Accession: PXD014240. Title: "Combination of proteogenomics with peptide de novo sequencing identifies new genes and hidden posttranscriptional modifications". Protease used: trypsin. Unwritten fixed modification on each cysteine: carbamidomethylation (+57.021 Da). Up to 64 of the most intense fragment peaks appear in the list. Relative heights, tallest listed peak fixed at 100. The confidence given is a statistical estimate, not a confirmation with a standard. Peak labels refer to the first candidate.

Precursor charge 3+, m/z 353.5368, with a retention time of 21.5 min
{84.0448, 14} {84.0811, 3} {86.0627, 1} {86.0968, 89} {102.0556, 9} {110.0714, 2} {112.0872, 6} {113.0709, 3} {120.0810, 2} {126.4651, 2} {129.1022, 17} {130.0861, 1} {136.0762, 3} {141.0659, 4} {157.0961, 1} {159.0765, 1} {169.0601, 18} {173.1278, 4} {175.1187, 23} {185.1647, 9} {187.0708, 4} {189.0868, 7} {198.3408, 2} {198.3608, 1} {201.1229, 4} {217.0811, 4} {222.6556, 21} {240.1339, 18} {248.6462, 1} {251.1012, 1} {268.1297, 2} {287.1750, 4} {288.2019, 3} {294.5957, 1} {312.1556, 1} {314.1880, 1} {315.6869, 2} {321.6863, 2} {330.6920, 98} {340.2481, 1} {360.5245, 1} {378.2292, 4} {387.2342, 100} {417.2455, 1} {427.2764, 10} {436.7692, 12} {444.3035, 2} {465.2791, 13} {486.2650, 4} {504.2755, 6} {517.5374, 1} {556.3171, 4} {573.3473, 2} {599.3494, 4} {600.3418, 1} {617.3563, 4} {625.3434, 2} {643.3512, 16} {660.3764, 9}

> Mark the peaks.
387.23: y(6)^2+
330.69: y(5)^2+
86.10: Imm-L/I
175.12: y(1)
222.66: y(3)^2+
169.06: b(2)-H2O
129.10: GV-CO internal
643.35: y(5)-NH3
84.04: Imm-E-H2O
465.28: y(8)^2+
436.77: y(7)^2+
427.28: y(3)-NH3
660.38: y(5)
102.06: a(1)
189.09: SE-CO internal
112.09: Imm-R-NH3
556.32: y(4)-NH3
173.13: IS-CO internal
378.23: y(6)-H2O^2+
287.18: y(4)^2+
486.27: SELR internal
201.12: IS internal
187.07: b(2)
217.08: SE internal
444.30: y(3)
268.13: b(3)-H2O
321.69: y(5)-H2O^2+
573.35: y(4)
157.10: GV internal
159.08: a(2)

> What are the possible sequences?
EGVISELRR
Estimated confidence: 99%

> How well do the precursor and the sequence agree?
m/z (calc) = 353.5366; error = +0.5 ppm.

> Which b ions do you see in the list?
b2.